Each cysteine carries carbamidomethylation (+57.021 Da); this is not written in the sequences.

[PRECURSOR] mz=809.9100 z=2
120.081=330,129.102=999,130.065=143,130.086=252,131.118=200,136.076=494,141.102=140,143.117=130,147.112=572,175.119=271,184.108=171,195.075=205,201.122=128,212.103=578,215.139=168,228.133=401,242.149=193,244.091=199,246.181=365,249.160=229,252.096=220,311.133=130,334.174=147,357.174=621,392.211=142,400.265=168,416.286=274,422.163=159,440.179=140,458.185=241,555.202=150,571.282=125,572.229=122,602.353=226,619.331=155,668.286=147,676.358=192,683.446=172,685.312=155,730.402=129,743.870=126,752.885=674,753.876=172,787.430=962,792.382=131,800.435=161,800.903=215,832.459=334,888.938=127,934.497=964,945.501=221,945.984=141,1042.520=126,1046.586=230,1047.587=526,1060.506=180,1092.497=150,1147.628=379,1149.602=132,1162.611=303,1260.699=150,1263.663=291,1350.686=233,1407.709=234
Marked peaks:
- imm. F, 120.08
- y1-H2O, 129.10
- y1-NH3, 130.09
- y1, 147.11
- a2, 184.11
- b2-NH3, 195.08
- b2, 212.10
- y2, 246.18
- b3-NH3, 252.10
- int ADAV, 357.17
- y4, 416.29
- b5-NH3, 440.18
- int PGSTD, 458.19
- b6-NH3, 555.20
- b6, 572.23
- y6, 602.35
- b7-NH3, 668.29
- b7, 685.31
- y7, 730.40
- y15++, 752.89
- y8, 787.43
- prec-H2O++, 800.90
- y9, 934.50
- y10, 1047.59
- y11, 1162.61
- y12, 1263.66
- y13, 1350.69
- y14, 1407.71
Hits:
1. NPGSTDLFGQADAVVK	confident, 99%
PTMs: none
Chemical formula: C70H111N19O25
Mass error: +3.5 ppm
Bond coverage: 13 of 15
Observed mass: 1617.805 Da

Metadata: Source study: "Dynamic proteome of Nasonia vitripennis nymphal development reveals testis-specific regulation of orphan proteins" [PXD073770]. The sample was prepared from Nasonia vitripennis. Protein cleavage by trypsin. Instrument for these spectra: Q Exactive HF.